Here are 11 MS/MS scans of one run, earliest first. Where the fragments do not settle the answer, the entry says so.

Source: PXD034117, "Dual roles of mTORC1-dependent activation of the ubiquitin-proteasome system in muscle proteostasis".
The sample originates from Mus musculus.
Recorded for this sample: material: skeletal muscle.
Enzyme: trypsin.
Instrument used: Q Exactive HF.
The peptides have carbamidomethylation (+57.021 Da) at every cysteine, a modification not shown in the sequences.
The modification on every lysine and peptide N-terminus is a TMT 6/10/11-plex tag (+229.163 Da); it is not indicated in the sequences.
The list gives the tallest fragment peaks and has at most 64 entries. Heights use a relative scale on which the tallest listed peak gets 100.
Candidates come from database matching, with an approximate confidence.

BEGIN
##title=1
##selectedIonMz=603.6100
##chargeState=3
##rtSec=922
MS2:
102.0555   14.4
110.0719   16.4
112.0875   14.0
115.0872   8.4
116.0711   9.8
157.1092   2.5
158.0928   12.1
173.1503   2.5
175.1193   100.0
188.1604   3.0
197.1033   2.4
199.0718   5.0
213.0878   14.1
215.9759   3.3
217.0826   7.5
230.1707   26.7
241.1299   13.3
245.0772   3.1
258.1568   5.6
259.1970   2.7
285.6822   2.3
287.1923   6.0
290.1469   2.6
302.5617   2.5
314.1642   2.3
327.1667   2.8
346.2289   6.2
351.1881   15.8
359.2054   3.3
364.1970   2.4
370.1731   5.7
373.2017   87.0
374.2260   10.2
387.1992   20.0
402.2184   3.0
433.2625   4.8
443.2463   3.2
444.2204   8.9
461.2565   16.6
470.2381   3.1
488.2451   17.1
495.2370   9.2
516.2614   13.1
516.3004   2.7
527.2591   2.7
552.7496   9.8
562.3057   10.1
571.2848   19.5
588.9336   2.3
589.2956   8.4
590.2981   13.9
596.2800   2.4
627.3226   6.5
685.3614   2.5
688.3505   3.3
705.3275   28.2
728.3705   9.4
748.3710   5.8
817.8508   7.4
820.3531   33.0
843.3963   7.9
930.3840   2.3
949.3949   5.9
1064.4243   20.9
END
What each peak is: 175.1193 -> y1; 290.1469 -> y2; 387.1992 -> y3; 488.2451 -> y4; 373.2017 -> y6^2; 495.2370 -> y8^2; 552.7496 -> y9^2; 287.1923 -> b1; 374.2260 -> b2; 461.2565 -> b3; 590.2981 -> b4; 705.3275 -> b5; 820.3531 -> b6; 949.3949 -> b7; 1064.4243 -> b8; 817.8508 -> b13^2; 157.1092 -> y1-18; 158.0928 -> y1-17; 370.1731 -> y3-17; 470.2381 -> y4-18; 627.3226 -> y5-17; 314.1642 -> y5-17^2; 728.3705 -> y6-17; 364.1970 -> y6-18^2; 843.3963 -> y7-17; 443.2463 -> b3-18; 259.1970 -> a1; 346.2289 -> a2; 433.2625 -> a3; 562.3057 -> a4; 199.0718 -> int SE-18; 213.0878 -> int PD; 217.0826 -> int SE; 245.0772 -> int ED; 258.1568 -> int TR; 359.2054 -> int TRT; 102.0555 -> Imm-E; 112.0875 -> Imm-R-17; 230.1707 -> tag ion
Proposed peptide: GSSEDDEDTRTPDR (prob. 99%)
Modifications: only the fixed ones | From protein: LEM domain-containing protein 2 (Lemd2, Q6DVA0) | Protein positions: 148-161 | Protein's organism: Mus musculus | Residues the ladder does not order: T9-R10

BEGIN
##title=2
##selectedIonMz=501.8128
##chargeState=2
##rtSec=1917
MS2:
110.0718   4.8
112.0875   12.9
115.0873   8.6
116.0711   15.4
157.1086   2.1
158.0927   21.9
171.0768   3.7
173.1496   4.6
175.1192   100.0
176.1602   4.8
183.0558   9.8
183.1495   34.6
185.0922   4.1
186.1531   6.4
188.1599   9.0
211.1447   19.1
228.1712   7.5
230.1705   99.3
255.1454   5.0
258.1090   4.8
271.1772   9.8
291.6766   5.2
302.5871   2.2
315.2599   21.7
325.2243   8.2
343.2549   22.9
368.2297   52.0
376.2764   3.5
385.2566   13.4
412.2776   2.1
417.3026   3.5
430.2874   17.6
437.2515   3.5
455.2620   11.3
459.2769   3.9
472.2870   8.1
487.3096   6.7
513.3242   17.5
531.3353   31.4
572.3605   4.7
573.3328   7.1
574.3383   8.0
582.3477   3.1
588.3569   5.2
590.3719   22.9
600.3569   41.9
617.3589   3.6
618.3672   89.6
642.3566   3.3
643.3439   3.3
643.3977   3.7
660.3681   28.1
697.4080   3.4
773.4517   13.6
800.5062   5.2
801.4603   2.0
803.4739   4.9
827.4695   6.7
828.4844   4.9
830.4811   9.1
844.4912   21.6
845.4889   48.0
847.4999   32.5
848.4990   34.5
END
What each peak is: 175.1192 -> y1; 385.2566 -> y3; 472.2870 -> y4; 573.3328 -> y5; 660.3681 -> y6; 343.2549 -> b1; 430.2874 -> b2; 531.3353 -> b3; 618.3672 -> b4; 157.1086 -> y1-18; 158.0927 -> y1-17; 271.1772 -> y2-17; 368.2297 -> y3-17; 455.2620 -> y4-17; 642.3566 -> y6-18; 643.3439 -> y6-17; 412.2776 -> b2-18; 513.3242 -> b3-18; 600.3569 -> b4-18; 697.4080 -> b5-18; 315.2599 -> a1; 590.3719 -> a4; 183.1495 -> int PI-28; 185.0922 -> int SP; 211.1447 -> int PI; 112.0875 -> Imm-R-17; 230.1705 -> tag ion
Proposed peptide: ISTSPIR (prob. 98%)
Modifications: only the fixed ones | From protein: Titin (Ttn, A2ASS6) | Protein positions: 312-318 | Protein's organism: Mus musculus | Residues the ladder does not order: P5-I6

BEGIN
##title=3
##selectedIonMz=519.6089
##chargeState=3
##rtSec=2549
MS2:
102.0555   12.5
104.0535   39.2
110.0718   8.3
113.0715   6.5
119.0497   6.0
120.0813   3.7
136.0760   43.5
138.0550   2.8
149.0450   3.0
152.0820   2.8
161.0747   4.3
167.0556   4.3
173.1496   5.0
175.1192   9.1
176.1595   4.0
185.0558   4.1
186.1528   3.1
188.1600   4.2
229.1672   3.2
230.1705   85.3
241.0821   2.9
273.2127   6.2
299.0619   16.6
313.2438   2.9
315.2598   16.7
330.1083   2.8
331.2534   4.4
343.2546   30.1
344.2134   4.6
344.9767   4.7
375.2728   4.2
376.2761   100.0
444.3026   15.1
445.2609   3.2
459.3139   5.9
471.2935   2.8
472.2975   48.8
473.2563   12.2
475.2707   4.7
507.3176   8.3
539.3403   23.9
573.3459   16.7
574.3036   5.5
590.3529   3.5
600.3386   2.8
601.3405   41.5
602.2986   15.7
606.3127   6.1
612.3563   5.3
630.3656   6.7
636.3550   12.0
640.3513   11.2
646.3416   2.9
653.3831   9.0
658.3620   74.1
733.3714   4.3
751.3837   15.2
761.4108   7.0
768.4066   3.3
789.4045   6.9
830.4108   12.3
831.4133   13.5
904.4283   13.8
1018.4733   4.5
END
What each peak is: 376.2761 -> y1; 539.3403 -> y2; 653.3831 -> y3; 768.4066 -> y4; 343.2546 -> b1; 472.2975 -> b2; 601.3405 -> b3; 658.3620 -> b4; 789.4045 -> b5; 904.4283 -> b6; 1018.4733 -> b7; 636.3550 -> y3-17; 751.3837 -> y4-17; 640.3513 -> b4-18; 315.2598 -> a1; 444.3026 -> a2; 573.3459 -> a3; 630.3656 -> a4; 761.4108 -> a5; 102.0555 -> Imm-E; 104.0535 -> Imm-M; 136.0760 -> Imm-Y; 230.1705 -> tag ion
Proposed peptide: LEEGMDNYK (prob. 99%)
Modifications: only the fixed ones | From protein: Glutathione S-transferase omega-1 (Gsto1, O09131) | Protein positions: 153-161 | Protein's organism: Mus musculus | Residues the ladder does not order: none

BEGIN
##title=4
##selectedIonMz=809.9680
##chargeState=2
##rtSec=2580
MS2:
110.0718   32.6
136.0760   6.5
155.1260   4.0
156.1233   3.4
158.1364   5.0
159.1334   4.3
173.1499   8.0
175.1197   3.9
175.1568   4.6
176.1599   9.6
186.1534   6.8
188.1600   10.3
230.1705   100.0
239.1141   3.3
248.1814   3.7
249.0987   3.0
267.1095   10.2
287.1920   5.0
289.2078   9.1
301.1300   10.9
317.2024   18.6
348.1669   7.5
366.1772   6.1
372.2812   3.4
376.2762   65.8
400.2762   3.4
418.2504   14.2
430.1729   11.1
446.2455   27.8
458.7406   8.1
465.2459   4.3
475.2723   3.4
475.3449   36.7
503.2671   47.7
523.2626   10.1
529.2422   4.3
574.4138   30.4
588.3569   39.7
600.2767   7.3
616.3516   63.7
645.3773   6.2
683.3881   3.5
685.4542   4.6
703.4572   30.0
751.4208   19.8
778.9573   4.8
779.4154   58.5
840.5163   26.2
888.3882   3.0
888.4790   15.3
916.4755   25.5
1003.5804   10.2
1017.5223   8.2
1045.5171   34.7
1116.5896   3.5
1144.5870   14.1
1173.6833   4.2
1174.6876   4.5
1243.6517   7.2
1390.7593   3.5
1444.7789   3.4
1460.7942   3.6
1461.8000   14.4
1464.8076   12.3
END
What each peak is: 376.2762 -> y1; 475.3449 -> y2; 574.4138 -> y3; 703.4572 -> y4; 840.5163 -> y5; 1003.5804 -> y6; 1173.6833 -> y8; 317.2024 -> b1; 446.2455 -> b2; 503.2671 -> b3; 616.3516 -> b4; 779.4154 -> b5; 916.4755 -> b6; 458.7406 -> b6^2; 1045.5171 -> b7; 523.2626 -> b7^2; 1144.5870 -> b8; 1243.6517 -> b9; 289.2078 -> a1; 418.2504 -> a2; 475.2723 -> a3; 588.3569 -> a4; 751.4208 -> a5; 888.4790 -> a6; 1017.5223 -> a7; 1116.5896 -> a8; 239.1141 -> int HE-28; 249.0987 -> int HE-18; 267.1095 -> int HE; 301.1300 -> int YH; 348.1669 -> int HEV-18; 366.1772 -> int HEV; 430.1729 -> int YHE; 465.2459 -> int HEVV; 529.2422 -> int YHEV; 110.0718 -> Imm-H; 136.0760 -> Imm-Y; 230.1705 -> tag ion; 1174.6876 -> y8+i
Proposed peptide: SEGLYHEVVK (prob. 99%)
Modifications: only the fixed ones | From protein: Histone-lysine N-methyltransferase Smyd1 (Smyd1, P97443) | Protein positions: 321-330 | Protein's organism: Mus musculus | Residues the ladder does not order: none

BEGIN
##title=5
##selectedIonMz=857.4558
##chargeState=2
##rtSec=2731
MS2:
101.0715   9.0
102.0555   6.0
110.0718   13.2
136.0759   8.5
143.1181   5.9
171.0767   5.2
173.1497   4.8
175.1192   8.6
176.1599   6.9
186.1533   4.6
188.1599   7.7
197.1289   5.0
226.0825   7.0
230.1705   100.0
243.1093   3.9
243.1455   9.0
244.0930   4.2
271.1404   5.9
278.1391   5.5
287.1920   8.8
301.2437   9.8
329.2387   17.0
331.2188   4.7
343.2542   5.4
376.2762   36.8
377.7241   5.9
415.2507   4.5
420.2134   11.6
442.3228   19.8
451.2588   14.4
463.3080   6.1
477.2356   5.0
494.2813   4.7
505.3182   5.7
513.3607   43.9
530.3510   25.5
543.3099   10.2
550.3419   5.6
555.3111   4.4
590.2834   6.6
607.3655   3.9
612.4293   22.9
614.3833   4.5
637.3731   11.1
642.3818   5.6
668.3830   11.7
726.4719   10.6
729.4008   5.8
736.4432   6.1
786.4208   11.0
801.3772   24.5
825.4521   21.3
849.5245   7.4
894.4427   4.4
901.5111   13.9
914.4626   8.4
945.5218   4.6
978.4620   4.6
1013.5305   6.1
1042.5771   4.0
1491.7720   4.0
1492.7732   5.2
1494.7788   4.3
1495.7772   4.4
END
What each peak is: 376.2762 -> y1; 463.3080 -> y2; 550.3419 -> y3; 637.3731 -> y4; 736.4432 -> y5; 849.5245 -> y6; 287.1920 -> b1; 978.4620 -> b8; 801.3772 -> b7-64; 914.4626 -> b8-64; 1013.5305 -> b9-64; 825.4521 -> precursor-64^2; 230.1705 -> tag ion
Proposed peptide: GMGGAM[Oxidation]DLVSSSK (prob. 60%); else GM[Oxidation]GGAMDLVSSSK (prob. 25%)
From protein: Succinyl-CoA:3-ketoacid coenzyme A transferase 1, mitochondrial (Oxct1, Q9D0K2) | Protein positions: 422-434 | Protein's organism: Mus musculus

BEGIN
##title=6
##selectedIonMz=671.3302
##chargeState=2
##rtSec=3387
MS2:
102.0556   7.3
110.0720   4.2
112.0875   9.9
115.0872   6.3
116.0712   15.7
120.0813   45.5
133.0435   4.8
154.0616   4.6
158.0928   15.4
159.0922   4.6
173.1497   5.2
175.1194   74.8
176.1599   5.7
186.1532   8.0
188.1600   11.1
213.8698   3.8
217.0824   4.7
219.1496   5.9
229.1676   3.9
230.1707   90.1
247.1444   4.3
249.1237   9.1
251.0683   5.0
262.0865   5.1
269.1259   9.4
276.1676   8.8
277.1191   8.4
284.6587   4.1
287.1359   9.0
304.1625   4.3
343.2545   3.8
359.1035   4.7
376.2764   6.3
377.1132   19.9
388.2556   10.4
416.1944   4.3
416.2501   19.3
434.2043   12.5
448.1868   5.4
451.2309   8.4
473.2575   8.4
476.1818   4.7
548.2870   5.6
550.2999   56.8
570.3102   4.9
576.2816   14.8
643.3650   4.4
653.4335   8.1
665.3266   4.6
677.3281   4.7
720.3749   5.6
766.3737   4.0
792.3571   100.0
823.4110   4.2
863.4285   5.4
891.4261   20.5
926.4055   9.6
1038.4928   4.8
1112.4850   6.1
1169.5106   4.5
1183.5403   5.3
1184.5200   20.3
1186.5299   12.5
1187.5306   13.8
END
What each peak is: 175.1194 -> y1; 304.1625 -> y2; 451.2309 -> y3; 550.2999 -> y4; 665.3266 -> y5; 766.3737 -> y6; 926.4055 -> y7; 416.2501 -> b1; 576.2816 -> b2; 677.3281 -> b3; 792.3571 -> b4; 891.4261 -> b5; 1038.4928 -> b6; 158.0928 -> y1-17; 287.1359 -> y2-17; 434.2043 -> y3-17; 388.2556 -> a1; 548.2870 -> a2; 863.4285 -> a5; 217.0824 -> int TD; 219.1496 -> int VF-28; 247.1444 -> int VF; 249.1237 -> int FE-28; 262.0865 -> int CT; 277.1191 -> int FE; 359.1035 -> int CTD-18; 377.1132 -> int CTD; 476.1818 -> int CTDV; 102.0556 -> Imm-E; 112.0875 -> Imm-R-17; 120.0813 -> Imm-F; 133.0435 -> Imm-C(cam); 159.0922 -> Imm-W; 230.1707 -> tag ion
Proposed peptide: WCTDVFER (prob. 99%)
Modifications: only the fixed ones | From protein: Heat shock 70 kDa protein 12B (Hspa12b, Q9CZJ2) | Protein positions: 569-576 | Protein's organism: Mus musculus | Residues the ladder does not order: none

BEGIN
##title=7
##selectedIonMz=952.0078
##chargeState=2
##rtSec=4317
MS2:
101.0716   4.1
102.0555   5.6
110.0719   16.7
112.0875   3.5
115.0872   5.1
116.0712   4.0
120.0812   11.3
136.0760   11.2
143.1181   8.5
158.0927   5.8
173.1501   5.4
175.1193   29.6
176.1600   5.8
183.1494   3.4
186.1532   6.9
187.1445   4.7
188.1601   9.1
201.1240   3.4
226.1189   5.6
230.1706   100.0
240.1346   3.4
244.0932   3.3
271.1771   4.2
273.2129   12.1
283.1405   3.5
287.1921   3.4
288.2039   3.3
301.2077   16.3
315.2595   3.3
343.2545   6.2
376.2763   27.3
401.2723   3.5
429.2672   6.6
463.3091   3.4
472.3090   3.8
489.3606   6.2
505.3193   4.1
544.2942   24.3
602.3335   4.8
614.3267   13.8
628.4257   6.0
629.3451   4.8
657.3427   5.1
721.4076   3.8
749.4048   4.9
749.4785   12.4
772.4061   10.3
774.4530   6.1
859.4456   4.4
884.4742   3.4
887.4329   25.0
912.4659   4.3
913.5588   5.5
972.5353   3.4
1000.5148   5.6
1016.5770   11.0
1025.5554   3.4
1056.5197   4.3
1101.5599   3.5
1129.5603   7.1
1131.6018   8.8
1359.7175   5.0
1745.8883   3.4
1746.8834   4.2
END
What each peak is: 175.1193 -> y1; 288.2039 -> y2; 774.4530 -> y7; 1016.5770 -> y9; 1131.6018 -> y10; 1359.7175 -> y12; 301.2077 -> b1; 429.2672 -> b2; 544.2942 -> b3; 772.4061 -> b5; 887.4329 -> b6; 1000.5148 -> b7; 1129.5603 -> b8; 158.0927 -> y1-17; 271.1771 -> y2-17; 273.2129 -> a1; 401.2723 -> a2; 1101.5599 -> a8; 101.0716 -> Imm-Q; 102.0555 -> Imm-E; 112.0875 -> Imm-R-17; 230.1706 -> tag ion
Proposed peptide: AQDLDDLENTVATLR (prob. 99%)
Modifications: only the fixed ones | From protein: Leucine zipper transcription factor-like protein 1 (Lztfl1, Q9JHQ5) | Protein positions: 205-219 | Protein's organism: Mus musculus | Residues the ladder does not order: L4-D5, N9-T13

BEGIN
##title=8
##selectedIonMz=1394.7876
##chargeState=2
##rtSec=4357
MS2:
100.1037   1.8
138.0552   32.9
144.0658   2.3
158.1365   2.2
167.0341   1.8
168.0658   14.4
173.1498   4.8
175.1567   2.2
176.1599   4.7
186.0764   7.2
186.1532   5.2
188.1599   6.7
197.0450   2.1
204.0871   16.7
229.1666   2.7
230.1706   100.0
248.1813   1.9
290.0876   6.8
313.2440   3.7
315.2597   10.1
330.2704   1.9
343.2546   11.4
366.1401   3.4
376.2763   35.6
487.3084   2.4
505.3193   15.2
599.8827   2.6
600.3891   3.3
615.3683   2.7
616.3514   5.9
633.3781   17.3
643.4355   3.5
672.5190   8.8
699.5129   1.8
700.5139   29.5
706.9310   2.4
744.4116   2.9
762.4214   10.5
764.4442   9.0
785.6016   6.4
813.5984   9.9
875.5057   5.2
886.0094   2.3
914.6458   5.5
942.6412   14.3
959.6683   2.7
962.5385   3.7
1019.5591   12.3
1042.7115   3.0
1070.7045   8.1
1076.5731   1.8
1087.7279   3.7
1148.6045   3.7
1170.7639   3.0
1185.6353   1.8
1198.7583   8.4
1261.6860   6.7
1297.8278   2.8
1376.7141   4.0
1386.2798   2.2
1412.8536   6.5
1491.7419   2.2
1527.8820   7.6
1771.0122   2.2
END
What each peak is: 376.2763 -> y1; 505.3193 -> y2; 633.3781 -> y3; 762.4214 -> y4; 875.5057 -> y5; 962.5385 -> y6; 1019.5591 -> y7; 1148.6045 -> y8; 1261.6860 -> y9; 1376.7141 -> y10; 1491.7419 -> y11; 343.2546 -> b1; 700.5139 -> b2; 813.5984 -> b3; 942.6412 -> b4; 1070.7045 -> b5; 1198.7583 -> b6; 1297.8278 -> b7; 1412.8536 -> b8; 1527.8820 -> b9; 764.4442 -> b9^2; 487.3084 -> y2-18; 615.3683 -> y3-18; 616.3514 -> y3-17; 744.4116 -> y4-18; 315.2597 -> a1; 672.5190 -> a2; 785.6016 -> a3; 914.6458 -> a4; 1042.7115 -> a5; 1170.7639 -> a6; 1386.2798 -> precursor-17^2; 600.3891 -> int KLE; 230.1706 -> tag ion
Proposed peptide: IKLEQQVDDLEGSLEQEK (prob. 99%)
Modifications: only the fixed ones | Residues the ladder does not order: none

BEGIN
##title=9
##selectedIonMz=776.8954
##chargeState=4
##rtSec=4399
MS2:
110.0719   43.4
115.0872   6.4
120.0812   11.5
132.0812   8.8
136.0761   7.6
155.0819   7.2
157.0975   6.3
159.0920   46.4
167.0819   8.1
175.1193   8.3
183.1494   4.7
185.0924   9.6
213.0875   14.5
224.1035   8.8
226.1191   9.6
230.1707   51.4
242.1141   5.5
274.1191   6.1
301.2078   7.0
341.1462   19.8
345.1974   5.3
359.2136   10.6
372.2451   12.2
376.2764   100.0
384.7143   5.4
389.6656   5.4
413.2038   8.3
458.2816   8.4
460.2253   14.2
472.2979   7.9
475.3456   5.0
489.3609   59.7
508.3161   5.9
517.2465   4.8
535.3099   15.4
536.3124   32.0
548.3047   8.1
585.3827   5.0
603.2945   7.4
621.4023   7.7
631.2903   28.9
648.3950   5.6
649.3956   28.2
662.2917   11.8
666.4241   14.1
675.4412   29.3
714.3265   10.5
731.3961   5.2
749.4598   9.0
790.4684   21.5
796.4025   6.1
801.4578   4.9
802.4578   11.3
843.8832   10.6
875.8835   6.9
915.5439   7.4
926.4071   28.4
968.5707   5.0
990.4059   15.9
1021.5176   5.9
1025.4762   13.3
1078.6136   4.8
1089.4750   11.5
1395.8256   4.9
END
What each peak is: 376.2764 -> y1; 489.3609 -> y2; 675.4412 -> y3; 790.4684 -> y4; 345.1974 -> b1; 460.2253 -> b2; 517.2465 -> b3; 631.2903 -> b4; 990.4059 -> b7; 1089.4750 -> b8; 875.8835 -> b14^2; 714.3265 -> b5-64; 926.4071 -> b7-64; 1025.4762 -> b8-64; 603.2945 -> a4; 155.0819 -> int GP; 157.0975 -> int PS-28; 167.0819 -> int PS-18; 185.0924 -> int PS; 213.0875 -> int PD; 224.1035 -> int GPS-18; 226.1191 -> int PQ; 242.1141 -> int GPS; 341.1462 -> int PQD; 413.2038 -> int PSLD; 662.2917 -> int PSHPQD; 110.0719 -> Imm-H; 159.0920 -> Imm-W; 230.1707 -> tag ion
Proposed peptide: DDGNM[Oxidation]PDVPSHPQDPLGPSLDWLK (prob. 90%)
Modifications: oxidation on M5 | From protein: NADH dehydrogenase [ubiquinone] 1 alpha subcomplex subunit 3 (Ndufa3, Q9CQ91) | Protein positions: 59-82 | Protein's organism: Mus musculus | Residues the ladder does not order: M5-D7, P9-D14, P15-L20

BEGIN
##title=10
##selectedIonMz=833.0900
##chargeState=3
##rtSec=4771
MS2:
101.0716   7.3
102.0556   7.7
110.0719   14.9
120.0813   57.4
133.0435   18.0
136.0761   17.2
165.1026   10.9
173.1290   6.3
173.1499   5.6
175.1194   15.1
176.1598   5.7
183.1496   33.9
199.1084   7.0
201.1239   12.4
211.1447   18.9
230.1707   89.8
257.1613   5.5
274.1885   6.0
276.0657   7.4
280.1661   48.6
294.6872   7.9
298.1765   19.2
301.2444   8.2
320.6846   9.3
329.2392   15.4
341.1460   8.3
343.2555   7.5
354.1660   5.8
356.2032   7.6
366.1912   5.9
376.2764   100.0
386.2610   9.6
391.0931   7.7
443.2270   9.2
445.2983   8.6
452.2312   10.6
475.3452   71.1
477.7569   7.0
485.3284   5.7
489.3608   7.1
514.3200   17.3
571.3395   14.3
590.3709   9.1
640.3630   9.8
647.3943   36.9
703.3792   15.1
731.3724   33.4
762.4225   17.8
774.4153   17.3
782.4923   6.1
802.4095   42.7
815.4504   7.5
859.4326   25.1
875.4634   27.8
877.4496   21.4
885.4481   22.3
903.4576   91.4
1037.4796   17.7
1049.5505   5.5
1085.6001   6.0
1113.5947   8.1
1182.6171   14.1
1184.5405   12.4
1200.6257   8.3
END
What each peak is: 376.2764 -> y1; 475.3452 -> y2; 590.3709 -> y3; 647.3943 -> y4; 762.4225 -> y5; 877.4496 -> y6; 1037.4796 -> y7; 1184.5405 -> y8; 329.2392 -> b1; 386.2610 -> b2; 514.3200 -> b3; 571.3395 -> b4; 731.3724 -> b5; 802.4095 -> b6; 903.4576 -> b7; 1113.5947 -> b9; 1200.6257 -> b10; 859.4326 -> y6-18; 885.4481 -> b7-18; 1182.6171 -> b10-18; 301.2444 -> a1; 703.3792 -> a5; 774.4153 -> a6; 875.4634 -> a7; 1085.6001 -> a9; 173.1290 -> int LS-28; 183.1496 -> int PL-28; 199.1084 -> int TP; 201.1239 -> int LS; 211.1447 -> int PL; 276.0657 -> int CD; 280.1661 -> int PLS-18; 298.1765 -> int PLS; 391.0931 -> int CDD; 101.0716 -> Imm-Q; 120.0813 -> Imm-F; 133.0435 -> Imm-C(cam); 230.1707 -> tag ion
Proposed peptide: VGQGCATPLSLFCDDGDVK (prob. 99%)
Modifications: only the fixed ones | From protein: Prolyl-tRNA synthetase associated domain-containing protein 1 (Prorsd1, Q9D820) | Protein positions: 101-119 | Protein's organism: Mus musculus | Residues the ladder does not order: P8-L9

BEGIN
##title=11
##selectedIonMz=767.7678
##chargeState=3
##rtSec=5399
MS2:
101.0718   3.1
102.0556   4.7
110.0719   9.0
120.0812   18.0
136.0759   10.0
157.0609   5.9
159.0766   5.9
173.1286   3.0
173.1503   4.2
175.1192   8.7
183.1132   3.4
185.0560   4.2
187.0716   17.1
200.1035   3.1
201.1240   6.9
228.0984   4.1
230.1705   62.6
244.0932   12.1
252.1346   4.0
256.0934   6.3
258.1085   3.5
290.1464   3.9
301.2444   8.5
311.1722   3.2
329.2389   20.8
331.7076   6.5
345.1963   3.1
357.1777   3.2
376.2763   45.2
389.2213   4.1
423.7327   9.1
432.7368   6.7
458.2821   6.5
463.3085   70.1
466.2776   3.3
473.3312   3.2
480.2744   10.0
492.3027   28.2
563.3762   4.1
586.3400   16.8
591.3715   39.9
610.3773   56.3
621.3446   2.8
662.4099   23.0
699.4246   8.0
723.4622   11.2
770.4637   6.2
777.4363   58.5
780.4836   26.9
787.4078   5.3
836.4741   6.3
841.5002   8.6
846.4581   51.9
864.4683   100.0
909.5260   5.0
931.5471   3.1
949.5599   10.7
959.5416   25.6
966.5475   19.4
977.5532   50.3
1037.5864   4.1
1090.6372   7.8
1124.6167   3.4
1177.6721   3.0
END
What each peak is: 376.2763 -> y1; 463.3085 -> y2; 610.3773 -> y3; 723.4622 -> y4; 780.4836 -> y5; 909.5260 -> y6; 966.5475 -> y7; 1037.5864 -> y8; 1124.6167 -> y9; 329.2389 -> b1; 492.3027 -> b2; 591.3715 -> b3; 662.4099 -> b4; 777.4363 -> b5; 864.4683 -> b6; 977.5532 -> b7; 1090.6372 -> b8; 1177.6721 -> b9; 846.4581 -> b6-18; 959.5416 -> b7-18; 301.2444 -> a1; 563.3762 -> a3; 836.4741 -> a6; 949.5599 -> a7; 159.0766 -> int SA; 173.1286 -> int SL-28; 183.1132 -> int SL-18; 187.0716 -> int AD; 201.1240 -> int SL; 244.0932 -> int GEG; 258.1085 -> int AGE; 357.1777 -> int GEGL; 102.0556 -> Imm-E; 120.0812 -> Imm-F; 136.0759 -> Imm-Y; 230.1705 -> tag ion
Proposed peptide: VYVADSLISSAGEGLFSK (prob. 99%)
Modifications: only the fixed ones | From protein: Histone-lysine N-methyltransferase SETD7 (Setd7, Q8VHL1) | Protein positions: 216-233 | Protein's organism: Mus musculus | Residues the ladder does not order: none
Further peaks fit a co-eluting peptide: VEQIAAIAQELNELDYHDAVNVNDR (4+, m/z 767.90): 175.1192 -> y1; 290.1464 -> y2; 458.2821 -> b2; 586.3400 -> b3; 699.4246 -> b4; 770.4637 -> b5; 787.4078 -> y7; 841.5002 -> b6